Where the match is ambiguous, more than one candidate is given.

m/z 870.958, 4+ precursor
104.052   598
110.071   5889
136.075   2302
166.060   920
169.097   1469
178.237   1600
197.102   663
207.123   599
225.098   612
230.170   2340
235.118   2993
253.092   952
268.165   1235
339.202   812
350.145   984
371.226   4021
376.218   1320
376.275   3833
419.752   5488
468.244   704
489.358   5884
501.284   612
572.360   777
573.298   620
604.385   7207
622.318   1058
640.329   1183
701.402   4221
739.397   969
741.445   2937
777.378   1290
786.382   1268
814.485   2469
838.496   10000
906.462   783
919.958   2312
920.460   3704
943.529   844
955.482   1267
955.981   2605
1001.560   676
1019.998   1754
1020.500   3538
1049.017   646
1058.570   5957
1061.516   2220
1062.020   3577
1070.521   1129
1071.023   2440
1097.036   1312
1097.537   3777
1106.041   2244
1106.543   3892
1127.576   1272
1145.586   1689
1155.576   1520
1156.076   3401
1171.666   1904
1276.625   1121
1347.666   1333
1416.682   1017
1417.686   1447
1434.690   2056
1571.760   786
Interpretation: [TMT6plex]-LGTAEIEDSMASHPAVAETAVIGYPHDIK[TMT6plex]
Assignment confidence: 99%
Other contenders: nothing close
Modifications: a TMT 6/10/11-plex tag on the N-terminus and a TMT 6/10/11-plex tag on K29
Elemental formula: C148[13C]8H248N36[15N]2O49S
Intensity explained: 87%
Cleavages seen: 21 of 28
Source protein: Acetyl-coenzyme A synthetase (ACSS1, A0ABI7VY41)
Protein's organism: Felis catus
Interpreted peaks: 838.496 = y5, 604.385 = y3, 110.071 = immonium H, 489.358 = y2, 419.752 = y5 2+, 701.402 = b5, 371.226 = y4 2+, 1106.543 = b20 2+ iso1, 376.275 = y1, 920.460 = b16 2+ iso1, 1062.020 = b19-H2O 2+ iso1, 1020.500 = b18 2+ iso1, 1156.076 = b21 2+ iso1, 235.118 = int HP, 741.445 = y4, 955.981 = b17 2+ iso1, 814.485 = b6, 1071.023 = b19 2+ iso1, 230.170 = whole tag, 919.958 = b16 2+, 136.075 = immonium Y, 1106.041 = b20 2+, 1061.516 = b19-H2O 2+, 1434.690 = b12, 1171.666 = y8, 1019.998 = b18 2+, 1145.586 = b9, 1155.576 = b21 2+, 169.097 = int PA, 1417.686 = b12-H2O iso1, 1347.666 = b11, 1097.036 = b20-H2O 2+, 777.378 = b13-H2O 2+, 1127.576 = b9-H2O, 786.382 = b13 2+, 955.482 = b17 2+, 268.165 = int PAV, 1070.521 = b19 2+, 1276.625 = b10, 1416.682 = b12-H2O, 350.145 = int PHD, 253.092 = int HD, 943.529 = b7, 339.202 = int PAVA, 1571.760 = b13, 572.360 = b4, 468.244 = int PAVAE, 1001.560 = y6, 197.102 = int SH-CO, 225.098 = int SH, 501.284 = y6 2+, 207.123 = int HP-CO, 104.052 = immonium M

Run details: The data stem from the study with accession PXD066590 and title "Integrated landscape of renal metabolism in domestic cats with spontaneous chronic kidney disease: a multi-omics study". The sample comes from Felis catus. Sample details: material: kidney cortex. Proteins were proteolysed with trypsin. Measurements were performed with Orbitrap Fusion Lumos as the instrument.